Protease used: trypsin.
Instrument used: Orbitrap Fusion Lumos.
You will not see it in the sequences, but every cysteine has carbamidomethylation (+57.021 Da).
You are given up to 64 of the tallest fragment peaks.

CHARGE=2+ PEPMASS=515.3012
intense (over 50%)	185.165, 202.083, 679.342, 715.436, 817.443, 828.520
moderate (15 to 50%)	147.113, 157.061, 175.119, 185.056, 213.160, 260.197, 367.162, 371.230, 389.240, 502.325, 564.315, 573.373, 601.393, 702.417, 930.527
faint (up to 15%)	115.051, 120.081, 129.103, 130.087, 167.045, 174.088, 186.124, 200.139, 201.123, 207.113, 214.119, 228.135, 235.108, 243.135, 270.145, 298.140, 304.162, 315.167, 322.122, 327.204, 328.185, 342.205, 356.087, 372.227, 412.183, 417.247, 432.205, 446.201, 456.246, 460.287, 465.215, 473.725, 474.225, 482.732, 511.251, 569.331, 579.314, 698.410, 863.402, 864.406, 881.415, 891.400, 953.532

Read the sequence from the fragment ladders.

Precursor neutral mass is 1028.588 Da (m/z 515.3012, charge state 2+).

y ladder, read from the C-terminal end, beginning with water plus a proton (19.018):
y1 147.113: +128.095 = K
y2 260.197: +113.084 = L/I
y3 389.240: +129.043 = E
y4 502.325: +113.085 = L/I
y5 601.393: +99.068 = V
y6 715.436: +114.043 = N
y7 828.520: +113.084 = L/I
From the last y ion up to MH+: 201.08 = a mass that would fit N + S

The b-ion series, read from the N-terminus, with a start of 1.007 (one proton):
b2 202.083: +201.076 = a mass that would fit N + S
b3 315.167: +113.084 = L/I

That gives <gap 201.076>LNVLELK; these steps do not settle the rest. Leu and Ile weigh the same, so both are written L.

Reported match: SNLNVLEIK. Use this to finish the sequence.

Gap 201.076 -> SN (201.075)
The peptide's calculated mass is 1028.587 Da.

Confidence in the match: 99%
Peak identities: 129.103 y1-18 | 130.087 y1-17 | 147.113 y1 | 174.088 a2 | 185.056 b2-17 | 202.083 b2 | 260.197 y2 | 298.140 b3-17 | 315.167 b3 | 327.204 internal-LNV | 342.205 internal-VLE | 371.230 y3-18 | 389.240 y3 | 412.183 b4-17 | 456.246 internal-NVLE | 502.325 y4 | 511.251 b5-17 | 601.393 y5 | 698.410 y6-17 | 715.436 y6 | 828.520 y7